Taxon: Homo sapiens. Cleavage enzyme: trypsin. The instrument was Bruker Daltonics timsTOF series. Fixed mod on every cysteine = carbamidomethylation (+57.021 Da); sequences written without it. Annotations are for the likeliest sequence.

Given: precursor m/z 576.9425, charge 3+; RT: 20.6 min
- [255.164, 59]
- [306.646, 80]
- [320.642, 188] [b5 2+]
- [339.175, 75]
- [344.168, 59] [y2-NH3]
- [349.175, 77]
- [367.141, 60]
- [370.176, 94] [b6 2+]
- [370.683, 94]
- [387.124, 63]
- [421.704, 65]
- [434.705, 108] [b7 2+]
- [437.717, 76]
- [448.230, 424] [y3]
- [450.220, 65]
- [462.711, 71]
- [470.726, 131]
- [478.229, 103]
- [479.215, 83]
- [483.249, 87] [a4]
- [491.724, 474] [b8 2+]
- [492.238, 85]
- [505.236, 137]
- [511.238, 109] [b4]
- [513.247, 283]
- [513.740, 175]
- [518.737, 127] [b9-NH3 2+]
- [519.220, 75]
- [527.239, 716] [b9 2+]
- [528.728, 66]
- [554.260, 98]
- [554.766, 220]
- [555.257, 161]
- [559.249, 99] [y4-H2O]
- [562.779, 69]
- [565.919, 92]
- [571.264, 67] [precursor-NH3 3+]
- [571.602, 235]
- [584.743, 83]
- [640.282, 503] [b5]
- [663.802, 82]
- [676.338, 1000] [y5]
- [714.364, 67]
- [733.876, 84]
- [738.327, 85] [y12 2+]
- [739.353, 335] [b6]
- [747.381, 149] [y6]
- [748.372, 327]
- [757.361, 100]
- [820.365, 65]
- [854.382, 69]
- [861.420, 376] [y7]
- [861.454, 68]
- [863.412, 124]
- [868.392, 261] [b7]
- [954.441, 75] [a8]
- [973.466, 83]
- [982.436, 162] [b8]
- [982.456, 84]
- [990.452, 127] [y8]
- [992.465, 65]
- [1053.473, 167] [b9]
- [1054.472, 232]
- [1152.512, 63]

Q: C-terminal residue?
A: It is arginine (R).

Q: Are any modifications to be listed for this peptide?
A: No, there is none to report.

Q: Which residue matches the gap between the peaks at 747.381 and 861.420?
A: Observed 114.039, residue mass 114.043, matched to asparagine (N).

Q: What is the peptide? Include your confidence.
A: PRPCEVENAVESWR (very high)

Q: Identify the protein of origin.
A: F-actin-capping protein subunit alpha-2 (CAPZA2, P47755), residues 108 to 121.

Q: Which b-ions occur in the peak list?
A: b4, b5, b6, b7, b8 and b9.

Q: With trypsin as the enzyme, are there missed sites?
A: None were missed.